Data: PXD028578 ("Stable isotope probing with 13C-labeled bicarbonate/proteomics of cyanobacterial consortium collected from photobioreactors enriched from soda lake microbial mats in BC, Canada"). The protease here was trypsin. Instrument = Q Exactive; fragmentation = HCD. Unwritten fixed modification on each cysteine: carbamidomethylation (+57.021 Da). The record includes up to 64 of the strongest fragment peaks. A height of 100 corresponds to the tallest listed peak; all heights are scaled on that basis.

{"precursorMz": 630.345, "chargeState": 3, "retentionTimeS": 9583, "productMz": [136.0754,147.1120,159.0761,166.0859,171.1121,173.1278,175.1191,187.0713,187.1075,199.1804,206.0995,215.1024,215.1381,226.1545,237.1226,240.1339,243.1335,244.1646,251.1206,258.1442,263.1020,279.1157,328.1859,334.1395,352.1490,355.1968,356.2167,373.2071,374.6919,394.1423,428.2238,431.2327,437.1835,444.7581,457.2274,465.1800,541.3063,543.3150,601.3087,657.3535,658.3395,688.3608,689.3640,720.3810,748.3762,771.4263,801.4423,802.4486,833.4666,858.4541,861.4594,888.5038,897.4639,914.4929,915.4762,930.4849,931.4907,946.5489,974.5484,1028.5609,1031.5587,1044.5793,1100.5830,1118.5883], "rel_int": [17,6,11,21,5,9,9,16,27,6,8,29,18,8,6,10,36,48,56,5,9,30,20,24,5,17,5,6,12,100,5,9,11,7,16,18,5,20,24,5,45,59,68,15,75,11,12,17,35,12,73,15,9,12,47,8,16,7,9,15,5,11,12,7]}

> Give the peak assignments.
[(147.1120, "y1 +K"), (244.1646, "y2 +P"), (373.2071, "y3 +E"), (187.1075, "y3 2+"), (543.3150, "y5 +GI"), (658.3395, "y6 +N(deam)"), (771.4263, "y7 +L"), (858.4541, "y8 +S"), (915.4762, "y9 +G"), (1028.5609, "y10 +I"), (601.3087, "b5"), (748.3762, "b6 +F"), (374.6919, "b6 2+"), (861.4594, "b7 +I"), (431.2327, "b7 2+"), (974.5484, "b8 +I"), (1031.5587, "b9 +G"), (1118.5883, "b10 +S"), (226.1545, "y2-H2O"), (355.1968, "y3-H2O"), (897.4639, "y9-H2O"), (1100.5830, "b10-H2O"), (720.3810, "a6"), (833.4666, "a7"), (946.5489, "a8"), (240.1339, "internal IGS-H2O"), (258.1442, "internal IGS"), (136.0754, "imm. Y")]

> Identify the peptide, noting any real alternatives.
RPPSYFIIGSLN(deam)GIEPK
Probability correct: 99%

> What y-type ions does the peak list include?
y1, y2, y3, y5, y6, y7, y8, y9 and y10.

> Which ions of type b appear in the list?
b5, b6, b7, b8, b9 and b10.

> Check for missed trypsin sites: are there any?
None.